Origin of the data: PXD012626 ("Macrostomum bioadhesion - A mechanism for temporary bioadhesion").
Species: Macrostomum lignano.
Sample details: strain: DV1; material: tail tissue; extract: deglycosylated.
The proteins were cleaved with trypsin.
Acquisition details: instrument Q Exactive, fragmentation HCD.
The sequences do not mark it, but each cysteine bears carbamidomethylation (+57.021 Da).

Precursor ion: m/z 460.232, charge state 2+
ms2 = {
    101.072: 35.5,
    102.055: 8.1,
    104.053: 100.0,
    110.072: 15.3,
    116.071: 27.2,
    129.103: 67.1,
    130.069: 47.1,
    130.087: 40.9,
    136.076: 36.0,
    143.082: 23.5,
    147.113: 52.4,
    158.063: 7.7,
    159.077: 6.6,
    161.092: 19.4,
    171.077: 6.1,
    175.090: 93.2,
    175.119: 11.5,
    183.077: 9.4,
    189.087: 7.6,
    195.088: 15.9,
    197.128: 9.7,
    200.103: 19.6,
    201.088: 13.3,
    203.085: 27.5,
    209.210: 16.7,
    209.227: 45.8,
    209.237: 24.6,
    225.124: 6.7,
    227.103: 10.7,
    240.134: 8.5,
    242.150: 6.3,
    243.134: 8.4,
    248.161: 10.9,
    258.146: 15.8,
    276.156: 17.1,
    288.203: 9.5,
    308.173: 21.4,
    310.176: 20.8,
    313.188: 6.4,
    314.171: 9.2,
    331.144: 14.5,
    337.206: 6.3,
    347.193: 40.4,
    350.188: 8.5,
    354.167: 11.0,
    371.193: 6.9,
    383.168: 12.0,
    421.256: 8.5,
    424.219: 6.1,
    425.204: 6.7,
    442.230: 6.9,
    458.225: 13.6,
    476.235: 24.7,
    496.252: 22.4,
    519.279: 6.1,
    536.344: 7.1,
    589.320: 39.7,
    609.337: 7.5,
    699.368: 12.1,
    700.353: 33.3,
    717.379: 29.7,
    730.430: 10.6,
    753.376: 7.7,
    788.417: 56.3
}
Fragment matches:
| m/z | ion |
|---|---|
| 147.11 | y1+ |
| 276.16 | y2+ |
| 347.19 | y3+ |
| 476.24 | y4+ |
| 589.32 | y5+ |
| 717.38 | y6+ |
| 788.42 | y7+ |
| 203.09 | b2+ |
| 331.14 | b3+ |
| 129.10 | y1-H2O+ |
| 130.09 | y1-NH3+ |
| 258.15 | y2-H2O+ |
| 458.23 | y4-H2O+ |
| 699.37 | y6-H2O+ |
| 700.35 | y6-NH3+ |
| 350.19 | y6-H2O++ |
| 175.09 | a2+ |
| 183.08 | internal-EA-H2O |
| 200.10 | internal-AQ |
| 201.09 | internal-EA |
| 225.12 | internal-LE-H2O |
| 242.15 | internal-QL |
| 243.13 | internal-LE |
| 313.19 | internal-AQL |
| 314.17 | internal-LEA |
| 371.19 | internal-QLE |
| 442.23 | internal-AQLE |
| 101.07 | imm Q |
| 102.06 | imm E |
| 104.05 | imm M |
Suggested sequence: MAQLEAEK
P(correct): 0.99
Molecular formula: C38H66N10O14S
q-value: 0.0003
Neutral mass: 918.449 Da
Residues the ladder does not order: none